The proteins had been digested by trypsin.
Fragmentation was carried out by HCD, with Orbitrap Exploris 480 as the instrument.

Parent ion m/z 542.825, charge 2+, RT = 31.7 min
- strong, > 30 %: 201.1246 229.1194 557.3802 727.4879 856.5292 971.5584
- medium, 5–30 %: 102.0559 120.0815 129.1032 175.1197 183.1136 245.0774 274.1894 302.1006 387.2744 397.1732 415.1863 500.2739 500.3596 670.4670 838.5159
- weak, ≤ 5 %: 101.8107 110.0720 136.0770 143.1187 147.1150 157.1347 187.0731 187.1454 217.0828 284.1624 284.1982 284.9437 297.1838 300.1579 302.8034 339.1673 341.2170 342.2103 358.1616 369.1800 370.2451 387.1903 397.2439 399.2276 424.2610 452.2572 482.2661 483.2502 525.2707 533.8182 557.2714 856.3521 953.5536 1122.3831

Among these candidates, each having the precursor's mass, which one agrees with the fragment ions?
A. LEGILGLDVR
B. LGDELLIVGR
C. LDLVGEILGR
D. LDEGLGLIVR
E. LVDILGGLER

Option: D; peptide: LDEGLGLIVR.

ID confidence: high
Peak annotations: 102.0559: E immonium, 175.1197: y1, 187.0731: internal-EG, 201.1246: a2, 217.0828: internal-DE-28, 229.1194: b2, 245.0774: internal-DE, 274.1894: y2, 284.1982: internal-LGL, 300.1579: internal-EGL, 302.1006: internal-DEG, 358.1616: b3, 370.2451: y3-17, 387.1903: a4, 387.2744: y3, 397.1732: b4-18, 415.1863: b4, 500.3596: y4, 533.8182: parent-18(2+), 557.3802: y5, 670.4670: y6, 727.4879: y7, 838.5159: y8-18, 856.5292: y8, 953.5536: y9-18, 971.5584: y9